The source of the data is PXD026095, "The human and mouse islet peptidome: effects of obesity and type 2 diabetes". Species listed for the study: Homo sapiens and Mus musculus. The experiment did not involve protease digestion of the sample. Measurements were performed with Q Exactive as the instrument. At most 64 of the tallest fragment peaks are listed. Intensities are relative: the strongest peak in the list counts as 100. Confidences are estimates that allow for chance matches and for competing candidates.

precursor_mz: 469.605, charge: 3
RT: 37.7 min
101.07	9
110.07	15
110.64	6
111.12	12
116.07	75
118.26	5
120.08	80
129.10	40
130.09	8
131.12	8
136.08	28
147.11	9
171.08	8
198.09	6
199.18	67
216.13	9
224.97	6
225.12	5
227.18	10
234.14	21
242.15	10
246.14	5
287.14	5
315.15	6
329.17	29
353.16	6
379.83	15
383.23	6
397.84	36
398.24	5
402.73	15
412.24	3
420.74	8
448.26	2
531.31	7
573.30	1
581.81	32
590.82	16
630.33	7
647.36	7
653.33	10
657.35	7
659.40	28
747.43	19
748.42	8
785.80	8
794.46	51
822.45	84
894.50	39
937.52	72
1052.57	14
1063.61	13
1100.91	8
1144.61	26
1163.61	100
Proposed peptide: LLQSAFSKNALSK
Confidence in the match: 0.99
Other possibilities: n/a
Mods: none
Molecular formula: C63H107N17O19
From protein: Neuroendocrine convertase 1 (Pcsk1, P63239)
Position in protein: 670-682
Peak assignments: 147.11 y1, 234.14 y2, 747.43 y7, 894.50 y8, 1052.57 y10, 590.82 y11(2+), 647.36 y12(2+), 227.18 b2, 129.10 y1-H2O, 130.09 y1-NH3, 216.13 y2-H2O, 1163.61 y11-NH3, 581.81 y11-H2O(2+), 199.18 a2, 287.14 internal QSA, 101.07 immonium Q, 120.08 immonium F